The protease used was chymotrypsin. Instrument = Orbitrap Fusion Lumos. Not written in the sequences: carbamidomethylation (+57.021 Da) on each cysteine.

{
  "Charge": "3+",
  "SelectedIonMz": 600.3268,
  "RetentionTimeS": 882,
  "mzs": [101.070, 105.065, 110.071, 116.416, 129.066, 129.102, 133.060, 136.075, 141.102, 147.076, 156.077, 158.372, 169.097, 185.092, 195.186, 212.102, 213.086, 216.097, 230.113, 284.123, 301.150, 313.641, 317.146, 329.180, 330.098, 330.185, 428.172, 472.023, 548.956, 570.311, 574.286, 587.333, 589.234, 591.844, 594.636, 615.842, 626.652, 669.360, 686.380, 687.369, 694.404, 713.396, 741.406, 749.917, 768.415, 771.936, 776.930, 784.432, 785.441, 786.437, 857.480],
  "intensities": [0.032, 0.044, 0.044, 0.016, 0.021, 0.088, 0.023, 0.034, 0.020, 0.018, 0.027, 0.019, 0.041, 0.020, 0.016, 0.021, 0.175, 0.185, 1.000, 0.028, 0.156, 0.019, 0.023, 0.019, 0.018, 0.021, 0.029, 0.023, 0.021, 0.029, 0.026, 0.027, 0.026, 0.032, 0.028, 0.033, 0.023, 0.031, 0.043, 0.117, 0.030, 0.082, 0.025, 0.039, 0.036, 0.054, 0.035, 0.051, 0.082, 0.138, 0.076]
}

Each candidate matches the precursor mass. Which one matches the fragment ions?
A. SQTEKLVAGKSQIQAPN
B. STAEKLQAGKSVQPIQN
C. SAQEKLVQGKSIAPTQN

Candidate A: SQTEKLVAGKSQIQAPN.

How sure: confident
Identified fragments:
* 101.070 = Imm-Q
* 129.066 = int AG
* 133.060 = y(1)+
* 141.102 = int AP-CO
* 169.097 = int AP
* 212.102 = y(2)-H2O+
* 213.086 = y(2)-NH3+
* 216.097 = b(2)+
* 230.113 = y(2)+
* 284.123 = y(3)-NH3+
* 301.150 = y(3)+
* 317.146 = b(3)+
* 329.180 = int SQI
* 428.172 = b(4)-H2O+
* 574.286 = b(5)+
* 669.360 = b(6)-H2O+
* 687.369 = b(6)+
* 741.406 = b(14)-NH3++
* 749.917 = b(14)++
* 768.415 = b(7)-H2O+
* 776.930 = b(15)-NH3++
* 785.441 = b(15)++
* 786.437 = b(7)+
* 857.480 = b(8)+